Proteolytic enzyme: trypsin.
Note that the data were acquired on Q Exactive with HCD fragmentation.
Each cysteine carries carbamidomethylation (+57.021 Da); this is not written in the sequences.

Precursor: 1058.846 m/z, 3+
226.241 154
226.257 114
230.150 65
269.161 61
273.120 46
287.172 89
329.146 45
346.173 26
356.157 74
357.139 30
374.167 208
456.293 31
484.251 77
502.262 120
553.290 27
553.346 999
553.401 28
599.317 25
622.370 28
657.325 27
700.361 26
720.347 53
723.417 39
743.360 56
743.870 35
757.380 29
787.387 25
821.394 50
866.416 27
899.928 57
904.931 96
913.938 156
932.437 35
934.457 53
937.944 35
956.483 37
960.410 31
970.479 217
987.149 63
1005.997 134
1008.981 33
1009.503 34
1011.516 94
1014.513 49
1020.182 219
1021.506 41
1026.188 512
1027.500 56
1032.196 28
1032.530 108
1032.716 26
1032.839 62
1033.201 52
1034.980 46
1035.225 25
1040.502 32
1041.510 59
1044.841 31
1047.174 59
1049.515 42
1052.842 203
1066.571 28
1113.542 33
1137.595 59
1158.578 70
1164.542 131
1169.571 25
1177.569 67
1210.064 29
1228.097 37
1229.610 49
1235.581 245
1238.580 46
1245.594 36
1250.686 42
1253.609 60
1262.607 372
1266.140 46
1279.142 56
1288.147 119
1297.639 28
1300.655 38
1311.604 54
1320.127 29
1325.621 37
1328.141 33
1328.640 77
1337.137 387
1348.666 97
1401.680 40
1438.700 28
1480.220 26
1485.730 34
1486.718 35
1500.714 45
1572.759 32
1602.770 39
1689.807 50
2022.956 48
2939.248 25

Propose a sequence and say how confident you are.
  SQGTKPTGGSSAVAAGSSASHIASQQTS[+79.9663]PPALR: very strong

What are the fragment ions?
553.346 -> y5; 1026.188 -> p-98(3+); 1337.137 -> y28(2+); 1262.607 -> b28-98(2+); 1235.581 -> y11; 970.479 -> b22(2+); 374.167 -> b4; 1052.842 -> p-18(3+); 913.938 -> b21(2+); 1005.997 -> b23(2+); 1164.542 -> y10; 502.262 -> b5; 1288.147 -> y28-98(2+); 1348.666 -> y12; 904.931 -> b21-18(2+); 287.172 -> GTK internal; 484.251 -> b5-18; 1328.640 -> y28-18(2+)+i; 356.157 -> b4-18; 1158.578 -> b13; 1177.569 -> b26(2+); 230.150 -> TK internal; 987.149 -> y31(3+); 269.161 -> GTK-18 internal; 1137.595 -> y11-98; 743.360 -> y13(2+); 1311.604 -> b28(2+); 720.347 -> y6; 821.394 -> y7; 1689.807 -> b20; 1229.610 -> b14; 273.120 -> b3; 1500.714 -> b32(2+); 1049.515 -> b24(2+); 1250.686 -> y12-98; 723.417 -> y7-98; 1602.770 -> b19; 1300.655 -> b15; 1228.097 -> b27(2+); 937.944 -> y18(2+); 1485.730 -> y13; 1113.542 -> b25(2+); 1328.141 -> y28-18(2+); 1008.981 -> y20(2+); 1040.502 -> b24-18(2+); 1572.759 -> y14; 456.293 -> y4; 357.139 -> b4-17; 757.380 -> b8; 1066.571 -> y10-98; 622.370 -> y6-98; 1480.220 -> y31(2+); 700.361 -> b7; 346.173 -> a4; 599.317 -> b6